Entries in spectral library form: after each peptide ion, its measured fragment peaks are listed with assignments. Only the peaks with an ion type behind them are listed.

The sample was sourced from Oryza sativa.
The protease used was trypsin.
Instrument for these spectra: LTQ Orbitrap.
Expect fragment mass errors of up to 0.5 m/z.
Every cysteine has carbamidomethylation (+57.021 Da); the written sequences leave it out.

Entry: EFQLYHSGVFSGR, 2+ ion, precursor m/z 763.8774
319.24, 3 <y(3)>
387.13, 10 <b(3)-H2O>
405.12, 4 <b(3)>
466.30, 11 <y(4)>
500.08, 7 <b(4)-H2O>
518.30, 3 <b(4)>
617.28, 15 <y(11)-H2O^2 or y(11)-NH3^2>
622.34, 12 <y(6)>
623.39, 1 <y(6) M+1>
625.93, 5 <y(11)^2>
663.15, 2 <b(5)-H2O>
681.21, 4 <b(5)>
699.55, 9 <y(12)^2>
709.43, 24 <y(7)>
710.47, 4 <y(7) M+1>
754.98, 100 <precursor-H2O^2>
800.25, 4 <b(6)-H2O>
818.27, 9 <b(6)>
819.32, 1 <b(6) M+1>
828.52, 3 <y(8)-H2O>
846.44, 45 <y(8)>
847.46, 7 <y(8) M+1>
887.27, 3 <b(7)-H2O>
905.29, 6 <b(7)>
1009.49, 32 <y(9)>
1010.52, 5 <y(9) M+1>
1043.50, 4 <b(9)-H2O>
1061.27, 7 <b(9)>
1062.30, 3 <b(9) M+1>
1122.48, 12 <y(10)>
1123.59, 3 <y(10) M+1>
1190.33, 2 <b(10)-H2O>
1208.47, 4 <b(10)>
1209.34, 2 <b(10) M+1>
Probability correct: 0.99

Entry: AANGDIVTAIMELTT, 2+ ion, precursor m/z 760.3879
428.93, 2 <b(5)>
542.06, 5 <b(6)>
576.04, 3 <y(5)-H2O>
594.26, 11 <y(5)>
641.18, 9 <b(7)>
707.06, 3 <y(6)>
742.18, 100 <b(8)>
813.23, 7 <b(9)>
879.11, 8 <y(8)>
926.19, 22 <b(10)>
978.18, 4 <y(9)>
1057.19, 7 <b(11)>
1186.21, 5 <b(12)>
Probability correct: 0.99

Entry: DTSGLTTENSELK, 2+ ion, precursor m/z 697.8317
260.16, 4 <y(2)>
286.10, 3 <b(3)-H2O>
343.06, 4 <b(4)-H2O>
361.14, 2 <b(4)>
389.27, 4 <y(3)>
446.13, 4 <a(5)>
474.11, 29 <b(5)>
476.25, 7 <y(4)>
557.08, 12 <b(6)-H2O>
575.16, 18 <b(6)>
580.73, 17 <y(11)-H2O^2>
590.03, 37 <y(5) or y(11)^2>
640.36, 3 <y(12)^2>
648.18, 3 <a(7)>
658.23, 12 <b(7)-H2O>
676.36, 7 <b(7)>
688.80, 31 <precursor-H2O^2>
719.23, 18 <y(6)>
787.29, 5 <b(8)-H2O>
805.27, 7 <b(8)>
820.50, 44 <y(7)>
903.41, 2 <y(8)-H2O>
919.42, 4 <b(9)>
921.35, 100 <y(8)>
1006.40, 5 <b(10)>
1034.43, 8 <y(9)>
1073.31, 2 <y(10)-H2O>
1091.47, 20 <y(10)>
1117.41, 6 <b(11)-H2O>
1135.31, 10 <b(11)>
1178.57, 10 <y(11)>
1230.36, 6 <b(12)-H2O>
1248.23, 12 <b(12)>
Probability correct: 0.99